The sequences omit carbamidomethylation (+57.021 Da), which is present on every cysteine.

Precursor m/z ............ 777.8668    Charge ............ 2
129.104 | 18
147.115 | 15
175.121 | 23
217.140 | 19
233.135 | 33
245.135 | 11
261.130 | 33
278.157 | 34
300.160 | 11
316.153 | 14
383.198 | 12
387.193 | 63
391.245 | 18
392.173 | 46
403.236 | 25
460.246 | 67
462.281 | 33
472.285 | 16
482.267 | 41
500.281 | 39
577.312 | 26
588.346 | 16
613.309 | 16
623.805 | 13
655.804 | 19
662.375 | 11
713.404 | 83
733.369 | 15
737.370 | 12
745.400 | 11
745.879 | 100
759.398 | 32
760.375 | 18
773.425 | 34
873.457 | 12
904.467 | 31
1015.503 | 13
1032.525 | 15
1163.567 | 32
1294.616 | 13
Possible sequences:
- M[Oxidation]LMMQMGQKPSEK, possible, 60%
- MLM[Oxidation]MQMGQKPSEK, unlikely, 30%
The peaks do not settle the modification site.
Peak labels under the best match: [(147.115, "y1+"), (460.246, "y4+"), (588.346, "y5+"), (773.425, "y7+"), (904.467, "y8+"), (1032.525, "y9+"), (1163.567, "y10+"), (1294.616, "y11+"), (261.130, "b2+"), (392.173, "b3+"), (129.104, "y1-H2O+"), (1015.503, "y9-NH3+"), (233.135, "a2+")]

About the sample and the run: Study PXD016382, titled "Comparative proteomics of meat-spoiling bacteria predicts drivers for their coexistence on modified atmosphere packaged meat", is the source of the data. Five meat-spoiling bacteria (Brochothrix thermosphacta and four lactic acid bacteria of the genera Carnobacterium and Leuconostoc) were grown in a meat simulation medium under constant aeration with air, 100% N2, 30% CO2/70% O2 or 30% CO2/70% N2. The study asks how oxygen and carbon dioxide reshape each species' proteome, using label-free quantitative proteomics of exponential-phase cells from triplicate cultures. Sample details: material: bacterial cells; medium: meat simulation medium; time: exponential growth phase. For digestion, trypsin was used. Which instrument and fragmentation? Q Exactive HF-X and HCD.